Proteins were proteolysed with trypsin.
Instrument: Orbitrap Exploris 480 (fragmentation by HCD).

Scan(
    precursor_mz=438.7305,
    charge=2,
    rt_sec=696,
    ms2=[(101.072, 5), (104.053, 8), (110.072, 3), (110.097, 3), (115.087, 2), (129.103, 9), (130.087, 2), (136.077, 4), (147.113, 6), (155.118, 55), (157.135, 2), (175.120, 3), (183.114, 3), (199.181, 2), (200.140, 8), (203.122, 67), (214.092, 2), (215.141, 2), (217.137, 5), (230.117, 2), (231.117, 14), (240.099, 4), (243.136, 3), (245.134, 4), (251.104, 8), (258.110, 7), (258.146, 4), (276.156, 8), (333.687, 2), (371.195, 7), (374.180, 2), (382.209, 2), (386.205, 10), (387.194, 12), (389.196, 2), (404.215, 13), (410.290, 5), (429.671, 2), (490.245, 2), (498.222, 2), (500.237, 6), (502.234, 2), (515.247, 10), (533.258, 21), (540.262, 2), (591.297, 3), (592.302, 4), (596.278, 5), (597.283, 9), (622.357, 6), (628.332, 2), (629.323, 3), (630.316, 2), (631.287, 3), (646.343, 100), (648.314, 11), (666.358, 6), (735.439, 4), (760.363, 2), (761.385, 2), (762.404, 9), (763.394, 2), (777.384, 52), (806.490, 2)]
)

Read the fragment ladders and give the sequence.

With a charge of 2+, the precursor at m/z 438.7305 amounts to 875.446 Da as a neutral molecule.

The y ladder begins at 19.018 (water plus a proton) and is read from the C-terminus:
y1 147.113: +128.095 = K
y2 276.156: +129.043 = E
y3 404.215: +128.059 = Q
y4 533.258: +129.043 = E
y5 646.343: +113.085 = L/I
y6 777.384: +131.041 = M
From the end of the y ladder to the whole peptide (MH+): 99.07 = V

The matched sequence, VMLEQEK, has a theoretical mass of 875.442 Da. The mass differences alone cannot distinguish L from I.

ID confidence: 99%
Interpreted peaks: 101.07 [Imm-Q], 104.05 [Imm-M], 129.10 [y1-H2O], 130.09 [y1-NH3], 147.11 [y1], 203.12 [a2], 215.14 [int LE-CO], 217.14 [int ML-CO], 230.12 [int EQ-CO], 231.12 [b2], 240.10 [int EQ-H2O], 243.14 [int LE], 245.13 [int ML], 258.11 [int EQ], 258.15 [y2-H2O], 276.16 [y2], 371.20 [int LEQ], 386.21 [y3-H2O], 389.20 [y6²⁺], 404.22 [y3], 500.24 [int LEQE], 502.23 [int MLEQ], 515.25 [y4-H2O], 533.26 [y4], 628.33 [y5-H2O], 629.32 [y5-NH3], 646.34 [y5], 760.36 [y6-NH3], 777.38 [y6]